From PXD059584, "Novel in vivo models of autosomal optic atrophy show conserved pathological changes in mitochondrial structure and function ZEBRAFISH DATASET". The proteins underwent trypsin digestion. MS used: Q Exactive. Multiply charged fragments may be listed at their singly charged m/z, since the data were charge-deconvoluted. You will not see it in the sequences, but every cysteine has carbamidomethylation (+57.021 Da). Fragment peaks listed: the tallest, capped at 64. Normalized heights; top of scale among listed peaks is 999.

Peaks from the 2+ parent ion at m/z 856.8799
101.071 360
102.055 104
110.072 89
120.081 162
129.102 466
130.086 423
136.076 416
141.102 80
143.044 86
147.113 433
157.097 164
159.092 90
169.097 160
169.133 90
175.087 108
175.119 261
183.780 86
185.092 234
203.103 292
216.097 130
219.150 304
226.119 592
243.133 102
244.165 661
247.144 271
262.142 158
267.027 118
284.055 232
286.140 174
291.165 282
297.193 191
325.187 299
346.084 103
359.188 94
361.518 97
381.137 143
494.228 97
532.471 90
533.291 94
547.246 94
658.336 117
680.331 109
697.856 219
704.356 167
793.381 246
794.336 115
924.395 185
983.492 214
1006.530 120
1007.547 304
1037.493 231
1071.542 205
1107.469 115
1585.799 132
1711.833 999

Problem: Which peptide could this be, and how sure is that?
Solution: TTTNEELEDM(+15.99)LESGK
Reliability: firm
Next best: -

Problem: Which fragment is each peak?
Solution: 102.055 = imm(E) | 129.102 = y1-H2O+ | 130.086 = y1-NH3+ | 147.113 = y1+ | 185.092 = b2-H2O+ | 203.103 = b2+ | 286.140 = b3-H2O+ | 291.165 = y3+ | 533.291 = y5+ | 547.246 = b5+ | 680.331 = y6+ | 924.395 = y8+ | 1037.493 = y9+

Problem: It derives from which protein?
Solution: Syntaxin-1B (stx1b, Q9I9P6), residues 158 to 172.